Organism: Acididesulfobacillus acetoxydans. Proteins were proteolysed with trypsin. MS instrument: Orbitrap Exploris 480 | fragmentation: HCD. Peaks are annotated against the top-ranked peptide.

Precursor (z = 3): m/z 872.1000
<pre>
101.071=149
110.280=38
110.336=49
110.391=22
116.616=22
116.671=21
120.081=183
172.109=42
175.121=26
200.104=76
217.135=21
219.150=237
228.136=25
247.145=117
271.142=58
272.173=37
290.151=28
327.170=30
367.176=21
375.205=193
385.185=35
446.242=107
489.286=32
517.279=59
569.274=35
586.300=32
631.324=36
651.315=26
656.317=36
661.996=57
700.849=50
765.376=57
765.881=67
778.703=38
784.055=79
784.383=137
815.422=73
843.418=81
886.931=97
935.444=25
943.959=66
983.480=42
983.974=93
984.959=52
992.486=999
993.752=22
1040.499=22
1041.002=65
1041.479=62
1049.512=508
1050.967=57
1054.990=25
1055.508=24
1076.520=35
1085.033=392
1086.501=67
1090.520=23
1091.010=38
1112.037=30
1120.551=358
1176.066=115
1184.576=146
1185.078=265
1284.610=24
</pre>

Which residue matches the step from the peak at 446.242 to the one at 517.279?
Spacing 71.037 -> alanine (A), residue mass 71.037.

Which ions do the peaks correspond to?
| m/z | ion |
|---|---|
| 175.12 | y1 +R |
| 815.42 | y6 |
| 651.32 | y11++ |
| 700.85 | y12++ +V |
| 765.38 | y13++ +E |
| 843.42 | y15++ +GV |
| 886.93 | y16++ +S |
| 943.96 | y17++ +N |
| 992.49 | y18++ +P |
| 1049.51 | y19++ +N |
| 1085.03 | y20++ +A |
| 1120.55 | y21++ +A |
| 1184.58 | y22++ +Q |
| 247.15 | b2 +FV |
| 375.21 | b3 +Q |
| 446.24 | b4 +A |
| 517.28 | b5 +A |
| 631.32 | b6 +N |
| 1284.61 | y11-NH3 |
| 935.44 | y17-NH3++ |
| 983.48 | y18-H2O++ |
| 983.97 | y18-NH3++ |
| 1040.50 | y19-H2O++ |
| 1041.00 | y19-NH3++ |
| 1076.52 | y20-NH3++ |
| 1112.04 | y21-NH3++ |
| 1176.07 | y22-NH3++ |
| 219.15 | a2 |
| 489.29 | a5 |
| 172.11 | internal QA-CO |
| 200.10 | internal QA |
| 228.14 | internal VQ |
| 271.14 | internal QAA |
| 385.19 | internal QAAN |
| 101.07 | Imm-Q |
| 120.08 | Imm-F |
| 765.88 | y13++ M+1 |
| 1185.08 | y22++ M+1 |

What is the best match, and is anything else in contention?
FVQAANPNSGVEVSNLGDRFYSSR
ID confidence: 0.99

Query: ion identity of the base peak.
That peak, m/z 992.486, is y18++: the last 18 residues (PNSGVEVSNLGDRFYSSR), charge 2+.

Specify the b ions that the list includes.
b2, b3, b4, b5 and b6.